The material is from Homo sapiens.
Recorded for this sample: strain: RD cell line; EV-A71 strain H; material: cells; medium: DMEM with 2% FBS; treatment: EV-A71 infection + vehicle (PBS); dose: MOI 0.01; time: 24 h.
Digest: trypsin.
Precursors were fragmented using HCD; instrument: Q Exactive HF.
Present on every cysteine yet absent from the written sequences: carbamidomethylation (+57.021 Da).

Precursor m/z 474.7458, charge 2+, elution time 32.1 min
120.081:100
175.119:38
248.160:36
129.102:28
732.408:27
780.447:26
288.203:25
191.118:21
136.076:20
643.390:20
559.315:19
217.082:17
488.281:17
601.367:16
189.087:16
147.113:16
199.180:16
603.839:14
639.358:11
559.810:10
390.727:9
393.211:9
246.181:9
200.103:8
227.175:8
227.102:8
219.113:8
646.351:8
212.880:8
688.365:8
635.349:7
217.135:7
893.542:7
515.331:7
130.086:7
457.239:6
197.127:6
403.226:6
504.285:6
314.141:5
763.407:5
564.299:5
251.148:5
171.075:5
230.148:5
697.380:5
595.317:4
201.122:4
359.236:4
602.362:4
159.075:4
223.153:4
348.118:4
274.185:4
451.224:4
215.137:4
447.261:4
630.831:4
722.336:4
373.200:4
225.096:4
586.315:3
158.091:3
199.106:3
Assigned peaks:
y1: 175.119
y2: 288.203
y3: 359.236
y4: 488.281
y5: 601.367
y6: 732.408
b2: 217.082
b3: 348.118
y1-NH3: 158.091
a2: 189.087
Potential peptides:
  SEMIEAIR (favoured, 80%)
  DTMLQ[Deamidated]ALR (outside chance, 5%)
Neutral mass: 947.477 Da